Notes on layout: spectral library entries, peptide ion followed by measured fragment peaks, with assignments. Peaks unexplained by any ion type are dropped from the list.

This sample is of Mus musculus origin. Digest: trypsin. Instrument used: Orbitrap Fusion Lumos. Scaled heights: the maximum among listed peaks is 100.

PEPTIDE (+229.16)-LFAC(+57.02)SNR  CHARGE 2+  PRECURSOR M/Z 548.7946
120.081 14 immonium F
133.043 17 immonium C(cam)
158.093 18 y1-NH3
175.119 45 y1
230.171 100 cleaved tag
272.136 10 y2-NH3
289.163 4 y2
315.260 21 a1
343.255 29 b1
359.168 5 y3-NH3
376.195 5 y3
379.145 7 int FAC(+57.02)
462.329 5 a2
490.324 37 b2
519.199 8 y4-NH3
533.366 6 a3
536.226 6 y4
540.281 4 prec-NH3²⁺
561.361 36 b3
590.237 4 y5-NH3
607.263 10 y5
693.397 11 a4
721.392 17 b4
737.306 6 y6-NH3
754.332 27 y6
780.430 4 a5
808.424 6 b5
ID confidence: 0.99

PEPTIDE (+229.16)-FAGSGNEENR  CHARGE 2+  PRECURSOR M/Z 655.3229
158.093 13 y1-NH3
175.119 77 y1
230.171 100 cleaved tag
272.136 12 y2-NH3
289.163 11 y2
349.244 7 a1
377.239 9 b1
418.206 4 y3
448.277 5 b2
763.394 6 b6
862.366 7 y8
864.441 5 a7
892.439 6 b7
933.404 8 y9
1021.477 4 b8
ID confidence: 0.99

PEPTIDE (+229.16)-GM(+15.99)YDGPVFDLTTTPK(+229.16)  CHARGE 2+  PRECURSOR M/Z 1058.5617
120.081 4 immonium F
230.170 81 cleaved tag
254.149 3 int GPV
259.197 6 a1
287.192 18 b1
369.176 3 int DGPV
370.230 16 b2-CH4SO
376.276 25 y1
434.226 7 b2
459.223 11 int PVFD
473.329 100 y2
533.292 9 b3-CH4SO
574.377 10 y3
576.336 5 y8²⁺
648.320 69 b4-CH4SO
675.425 11 y4
705.341 16 b5-CH4SO
712.319 7 b4
769.340 6 b5
776.473 4 y5
802.396 4 b6-CH4SO
889.558 8 y6
901.463 14 b7-CH4SO
1163.558 18 b9-CH4SO
1164.561 18 b9-CH4SO isotope
1227.551 4 b9
1276.644 4 b10-CH4SO
ID confidence: 0.99

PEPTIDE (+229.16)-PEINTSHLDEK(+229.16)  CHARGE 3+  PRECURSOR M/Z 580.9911
230.171 100 cleaved tag
376.277 53 y1
456.266 28 b2
487.309 9 y2-H2O
505.319 36 y2
569.350 19 b3
620.346 35 y3
683.394 30 b4
733.430 36 y4
756.446 18 a5
784.441 20 b5
843.479 18 a6
853.463 20 b6-H2O
870.486 9 y5
871.473 26 b6
ID confidence: 0.99

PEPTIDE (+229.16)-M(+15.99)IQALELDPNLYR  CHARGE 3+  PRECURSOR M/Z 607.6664
136.076 6 immonium Y
157.134 3 int AL-CO
158.093 2 y1-NH3
175.119 14 y1
184.108 2 int PN-CO
185.129 2 int AL
212.104 15 int PN
215.140 5 int LE-CO
225.124 2 int LE-H2O
228.135 2 int NL
230.171 9 cleaved tag
243.134 4 int LE
321.157 4 y2-NH3
325.188 9 int PNL
327.131 2 int DPN
331.686 4 y5²⁺
338.183 4 y2
377.207 17 b1
426.292 5 b2-CH4SO
434.241 2 y3-NH3
451.267 4 y3
462.296 3 a2
490.291 16 b2
548.284 5 y4-NH3
554.351 19 b3-CH4SO
565.310 7 y4
590.355 3 a3
618.349 25 b3
625.388 21 b4-CH4SO
645.337 6 y5-NH3
661.391 5 a4
662.363 100 y5
689.386 38 b4
738.472 8 b5-CH4SO
777.390 6 y6
802.471 7 b5
867.515 9 b6-CH4SO
890.474 5 y7
931.512 6 b6
1001.506 2 y8-H2O
1019.516 5 y8
ID confidence: 0.99